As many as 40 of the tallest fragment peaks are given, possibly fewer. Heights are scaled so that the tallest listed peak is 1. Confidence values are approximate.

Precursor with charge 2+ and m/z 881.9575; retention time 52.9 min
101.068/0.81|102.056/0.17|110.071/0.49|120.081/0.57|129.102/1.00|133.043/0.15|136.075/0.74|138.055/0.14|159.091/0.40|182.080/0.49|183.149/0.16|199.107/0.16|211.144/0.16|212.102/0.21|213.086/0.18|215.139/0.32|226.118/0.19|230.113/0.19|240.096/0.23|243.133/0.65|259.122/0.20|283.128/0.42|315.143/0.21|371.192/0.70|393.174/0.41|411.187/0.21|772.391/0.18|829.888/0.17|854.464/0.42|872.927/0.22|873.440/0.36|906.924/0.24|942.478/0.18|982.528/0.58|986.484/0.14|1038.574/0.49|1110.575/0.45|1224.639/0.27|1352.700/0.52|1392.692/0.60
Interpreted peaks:
136.075 immonium Y
371.192 b3
243.133 b2
1392.692 y11
1352.700 b11
182.080 y1
1038.574 b9
283.128 y2
393.174 y3-H2O
159.091 immonium W
873.440 p-NH3++
215.139 a2
1224.639 b10
411.187 y3
212.102 int. QT-H2O
315.143 int. WQ
230.113 int. QT
226.118 int. QP
102.056 immonium E
211.144 int. PI
183.149 int. PI-CO
Match: IEQPIKVTEWQQTY
Probability: 99%
PTMs: none
Molecular formula: C81H123N19O25
Calculated monoisotopic mass: 1761.8938 Da
Precursor error: +3.8 ppm
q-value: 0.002
Protein match: Junction plakoglobin (Jup, Q02257)
Protein's organism: Mus musculus
Stretches of unproven order: I1-E2, P4-E9

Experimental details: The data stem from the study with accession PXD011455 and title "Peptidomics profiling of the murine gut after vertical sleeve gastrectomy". The sample was sourced from Mus musculus. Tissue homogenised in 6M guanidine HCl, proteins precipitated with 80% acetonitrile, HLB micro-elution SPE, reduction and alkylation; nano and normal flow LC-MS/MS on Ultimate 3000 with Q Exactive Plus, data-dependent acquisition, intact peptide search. Experimental condition: extract: 80% acetonitrile supernatant, HLB solid phase extraction, reduced and alkylated peptides. Digestion: none; peptides measured without protease treatment.